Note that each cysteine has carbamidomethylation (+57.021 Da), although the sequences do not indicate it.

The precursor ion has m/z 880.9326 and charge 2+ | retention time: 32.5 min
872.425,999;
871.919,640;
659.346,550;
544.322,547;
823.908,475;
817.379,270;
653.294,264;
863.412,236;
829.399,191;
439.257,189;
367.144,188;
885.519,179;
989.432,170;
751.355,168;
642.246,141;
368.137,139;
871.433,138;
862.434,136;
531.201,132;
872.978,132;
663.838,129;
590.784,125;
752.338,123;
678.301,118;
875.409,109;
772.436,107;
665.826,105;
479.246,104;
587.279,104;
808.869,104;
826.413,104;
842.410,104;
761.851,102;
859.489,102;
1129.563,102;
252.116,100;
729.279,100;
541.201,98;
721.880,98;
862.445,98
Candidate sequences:
  NHDSSTSFLLN[+0.9840]HFLK (80%)
  other (20%)
Ion assignments:
| m/z | ion |
|---|---|
| 544.322 | y4 |
| 659.346 | y5 |
| 772.436 | y6 |
| 885.519 | y7 |
| 823.908 | y14^2+ |
| 541.201 | b5 |
| 642.246 | b6 |
| 729.279 | b7 |
| 989.432 | b9 |
| 871.919 | parent-18^2+ |
| 872.425 | parent-17^2+ |

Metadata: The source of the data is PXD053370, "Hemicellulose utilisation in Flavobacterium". The sample comes from Flavobacterium sp. F52. Proteolysis: trypsin. Analysis was carried out on Orbitrap Fusion.